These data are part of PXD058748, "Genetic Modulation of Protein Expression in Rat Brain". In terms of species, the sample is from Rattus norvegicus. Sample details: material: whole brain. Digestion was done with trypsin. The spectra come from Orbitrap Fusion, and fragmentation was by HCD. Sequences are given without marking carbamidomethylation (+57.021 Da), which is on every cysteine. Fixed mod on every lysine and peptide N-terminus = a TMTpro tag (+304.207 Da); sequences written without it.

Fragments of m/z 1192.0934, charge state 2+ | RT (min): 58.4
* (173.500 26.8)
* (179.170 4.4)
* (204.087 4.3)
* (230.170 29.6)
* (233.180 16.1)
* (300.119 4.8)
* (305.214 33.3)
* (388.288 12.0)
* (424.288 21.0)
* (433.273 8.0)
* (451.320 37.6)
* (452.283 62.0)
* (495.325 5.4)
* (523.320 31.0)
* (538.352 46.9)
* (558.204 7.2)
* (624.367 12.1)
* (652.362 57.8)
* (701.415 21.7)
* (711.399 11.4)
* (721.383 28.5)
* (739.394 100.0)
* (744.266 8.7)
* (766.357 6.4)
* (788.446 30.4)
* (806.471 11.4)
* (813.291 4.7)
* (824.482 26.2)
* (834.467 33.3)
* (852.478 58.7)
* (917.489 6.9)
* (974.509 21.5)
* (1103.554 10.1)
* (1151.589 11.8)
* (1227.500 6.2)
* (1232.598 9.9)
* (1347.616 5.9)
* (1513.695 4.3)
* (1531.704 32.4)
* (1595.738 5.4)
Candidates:
1) FAESLPSDEEGESYSK, probability 99%
Modified residues: only the fixed ones
Molecular formula: C92[13C]14H161N19[15N]4O38
Bonds covered: 14 of 15
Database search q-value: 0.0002
Protein match: Proenkephalin-A (Penk, P04094)
Position in protein: 239-254
Taxon: Rattus norvegicus
Measured neutral mass: 2382.172 Da
Stretches of unproven order: P6-S7
Peak annotations:
* (173.500 26.8) "n/a"
* (179.170 4.4) "n/a"
* (204.087 4.3) "n/a"
* (230.170 29.6) "n/a"
* (233.180 16.1) "n/a"
* (300.119 4.8) "internal-PSD"
* (305.214 33.3) "cleaved tag"
* (388.288 12.0) "n/a"
* (424.288 21.0) "a1"
* (433.273 8.0) "n/a"
* (451.320 37.6) "y1"
* (452.283 62.0) "b1"
* (495.325 5.4) "a2"
* (523.320 31.0) "b2"
* (538.352 46.9) "y2"
* (558.204 7.2) "internal-PSDEE"
* (624.367 12.1) "a3"
* (652.362 57.8) "b3"
* (701.415 21.7) "y3"
* (711.399 11.4) "a4"
* (721.383 28.5) "b4-H2O"
* (739.394 100.0) "b4"
* (744.266 8.7) "n/a"
* (766.357 6.4) "y11^2+"
* (788.446 30.4) "y4"
* (806.471 11.4) "n/a"
* (813.291 4.7) "n/a"
* (824.482 26.2) "a5"
* (834.467 33.3) "b5-H2O"
* (852.478 58.7) "b5"
* (917.489 6.9) "y5"
* (974.509 21.5) "y6"
* (1103.554 10.1) "y7"
* (1151.589 11.8) "b8"
* (1227.500 6.2) "n/a"
* (1232.598 9.9) "y8"
* (1347.616 5.9) "y9"
* (1513.695 4.3) "y11-H2O"
* (1531.704 32.4) "y11"
* (1595.738 5.4) "b12"